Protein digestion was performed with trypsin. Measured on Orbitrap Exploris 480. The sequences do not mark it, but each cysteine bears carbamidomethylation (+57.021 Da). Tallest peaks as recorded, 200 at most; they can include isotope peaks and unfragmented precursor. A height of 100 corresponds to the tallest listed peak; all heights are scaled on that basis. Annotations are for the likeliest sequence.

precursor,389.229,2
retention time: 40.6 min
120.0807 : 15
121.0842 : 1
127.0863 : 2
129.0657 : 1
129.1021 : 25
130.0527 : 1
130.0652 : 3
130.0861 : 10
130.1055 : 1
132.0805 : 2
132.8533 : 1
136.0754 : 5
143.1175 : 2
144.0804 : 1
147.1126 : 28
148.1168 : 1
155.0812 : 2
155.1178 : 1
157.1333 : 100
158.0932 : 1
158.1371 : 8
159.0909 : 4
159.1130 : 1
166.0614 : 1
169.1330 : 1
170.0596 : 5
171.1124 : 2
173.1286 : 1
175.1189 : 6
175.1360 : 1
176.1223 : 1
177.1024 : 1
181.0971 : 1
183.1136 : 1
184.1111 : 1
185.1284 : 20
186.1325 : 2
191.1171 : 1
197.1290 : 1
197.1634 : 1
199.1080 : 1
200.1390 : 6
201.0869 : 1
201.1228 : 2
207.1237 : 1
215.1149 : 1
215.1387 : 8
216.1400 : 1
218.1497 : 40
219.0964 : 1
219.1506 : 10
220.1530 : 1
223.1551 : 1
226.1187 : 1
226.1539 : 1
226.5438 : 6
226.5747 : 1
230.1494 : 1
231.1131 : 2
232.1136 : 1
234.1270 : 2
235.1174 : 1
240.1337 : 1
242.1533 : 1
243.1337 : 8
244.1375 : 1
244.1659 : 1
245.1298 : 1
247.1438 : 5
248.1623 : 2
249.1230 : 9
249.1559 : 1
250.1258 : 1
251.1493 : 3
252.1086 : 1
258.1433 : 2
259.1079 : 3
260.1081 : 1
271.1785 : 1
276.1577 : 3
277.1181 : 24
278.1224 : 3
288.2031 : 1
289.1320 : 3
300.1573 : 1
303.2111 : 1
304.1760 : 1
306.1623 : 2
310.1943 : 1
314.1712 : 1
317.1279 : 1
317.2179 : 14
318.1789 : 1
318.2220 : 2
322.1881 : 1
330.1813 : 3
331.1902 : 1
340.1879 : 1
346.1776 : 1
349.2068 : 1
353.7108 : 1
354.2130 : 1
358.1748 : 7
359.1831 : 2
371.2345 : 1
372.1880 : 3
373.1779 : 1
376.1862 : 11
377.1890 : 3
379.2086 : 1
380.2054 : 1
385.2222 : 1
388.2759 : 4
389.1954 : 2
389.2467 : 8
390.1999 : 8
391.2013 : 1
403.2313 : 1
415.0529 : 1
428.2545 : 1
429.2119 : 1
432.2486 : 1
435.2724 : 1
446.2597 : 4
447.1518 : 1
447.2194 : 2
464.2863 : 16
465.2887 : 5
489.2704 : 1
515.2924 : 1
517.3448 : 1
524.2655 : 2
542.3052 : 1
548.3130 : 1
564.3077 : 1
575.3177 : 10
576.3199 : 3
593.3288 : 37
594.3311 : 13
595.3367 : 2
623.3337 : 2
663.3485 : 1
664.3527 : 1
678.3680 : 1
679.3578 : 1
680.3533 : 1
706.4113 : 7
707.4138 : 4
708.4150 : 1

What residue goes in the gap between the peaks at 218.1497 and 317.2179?
Spacing 99.0682 -> valine (V), residue mass 99.0684.

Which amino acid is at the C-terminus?
Lysine, written K.

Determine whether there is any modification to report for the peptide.
No, nothing to report.

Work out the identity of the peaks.
147.11 y1 | 218.15 y2 | 317.22 y3 | 464.29 y4 | 593.33 y5 | 706.41 y6 | 353.71 y6^2 | 185.13 b2 | 314.17 b3 | 129.10 y1-H2O | 130.09 y1-NH3 | 200.14 y2-H2O | 201.12 y2-NH3 | 575.32 y5-H2O | 157.13 a2 | 143.12 internal VA-CO | 171.11 internal VA | 215.14 internal LE-CO | 219.15 internal FV-CO | 243.13 internal LE | 247.14 internal FV | 249.12 internal EF-CO | 259.11 internal EF-H2O | 277.12 internal EF | 318.18 internal FVA | 358.17 internal EFV-H2O | 376.19 internal EFV | 390.20 internal LEF | 489.27 internal LEFV | 120.08 immonium F | 121.08 immonium F isotope | 148.12 y1 isotope | 158.14 a2 isotope | 186.13 b2 isotope | 216.14 internal LE-CO isotope | 220.15 internal FV-CO isotope | 244.14 internal LE isotope | 250.13 internal EF-CO isotope | 278.12 internal EF isotope | 318.22 y3 isotope | 354.21 y6^2 isotope | 377.19 internal EFV isotope | 391.20 internal LEF isotope | 465.29 y4 isotope | 576.32 y5-H2O isotope | 594.33 y5 isotope | 595.34 y5 2nd isotope | 707.41 y6 isotope | 708.42 y6 2nd isotope

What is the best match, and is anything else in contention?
{"ALEFVAK": "99%"}